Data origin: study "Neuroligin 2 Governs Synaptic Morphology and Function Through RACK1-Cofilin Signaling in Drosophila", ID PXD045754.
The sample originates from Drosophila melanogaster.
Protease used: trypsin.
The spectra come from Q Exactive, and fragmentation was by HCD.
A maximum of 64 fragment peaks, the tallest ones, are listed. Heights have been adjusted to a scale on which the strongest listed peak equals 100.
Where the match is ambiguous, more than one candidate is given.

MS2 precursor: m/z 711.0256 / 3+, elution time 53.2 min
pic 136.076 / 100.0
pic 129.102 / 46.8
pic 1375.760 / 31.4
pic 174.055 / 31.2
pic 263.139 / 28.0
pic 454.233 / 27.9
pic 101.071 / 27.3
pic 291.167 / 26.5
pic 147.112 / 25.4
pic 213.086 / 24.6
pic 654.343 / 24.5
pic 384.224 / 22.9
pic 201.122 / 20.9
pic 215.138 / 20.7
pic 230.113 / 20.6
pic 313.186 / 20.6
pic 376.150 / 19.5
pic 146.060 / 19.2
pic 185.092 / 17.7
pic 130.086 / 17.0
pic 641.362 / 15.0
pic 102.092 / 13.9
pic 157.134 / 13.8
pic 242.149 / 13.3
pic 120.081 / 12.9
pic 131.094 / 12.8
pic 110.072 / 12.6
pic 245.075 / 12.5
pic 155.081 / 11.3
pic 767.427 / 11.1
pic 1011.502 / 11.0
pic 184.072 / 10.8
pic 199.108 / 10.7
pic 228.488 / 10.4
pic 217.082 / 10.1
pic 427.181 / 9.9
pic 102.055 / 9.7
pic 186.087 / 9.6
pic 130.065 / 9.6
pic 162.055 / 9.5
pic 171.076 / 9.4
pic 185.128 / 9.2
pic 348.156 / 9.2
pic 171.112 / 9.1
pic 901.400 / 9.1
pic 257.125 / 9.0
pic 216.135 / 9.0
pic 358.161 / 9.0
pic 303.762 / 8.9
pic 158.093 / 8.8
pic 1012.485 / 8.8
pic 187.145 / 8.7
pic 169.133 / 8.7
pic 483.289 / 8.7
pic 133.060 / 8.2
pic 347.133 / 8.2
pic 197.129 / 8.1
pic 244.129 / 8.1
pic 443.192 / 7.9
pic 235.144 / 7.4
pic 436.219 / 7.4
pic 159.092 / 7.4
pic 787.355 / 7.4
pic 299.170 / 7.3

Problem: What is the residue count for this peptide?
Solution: 19 residues in total.

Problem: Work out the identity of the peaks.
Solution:
mz,ion
147.112,y1+ +K
291.167,y3+ +GS
454.233,y4+ +Y
654.343,y6+ +SL
767.427,y7+ +L
1011.502,y9+ +DE
185.128,b2+ +AL
313.186,b3+ +Q
384.224,b4+ +A
483.289,b5+ +V
129.102,y1-H2O+
130.086,y1-NH3+
216.135,y2-H2O+
436.219,y4-H2O+
157.134,a2+
299.170,QAV internal
358.161,DEL internal
376.150,YPD internal
101.071,imm. Q
102.055,imm. E
136.076,imm. Y

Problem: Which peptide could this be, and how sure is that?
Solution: ALQAVYPDYVDELSLYGSK [almost certain, 99%]

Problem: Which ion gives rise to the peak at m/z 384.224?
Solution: The annotation at m/z 384.224 is b4+, which stands for the first 4 residues (ALQA), charge 1+.

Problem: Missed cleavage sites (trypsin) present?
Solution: Zero missed sites.

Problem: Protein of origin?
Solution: Glycogen [starch] synthase (Glys, Q9VFC8), residues 643 to 661.

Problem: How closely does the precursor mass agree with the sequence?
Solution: Referenced to the computed m/z of 711.0246, the error is +1.3 ppm.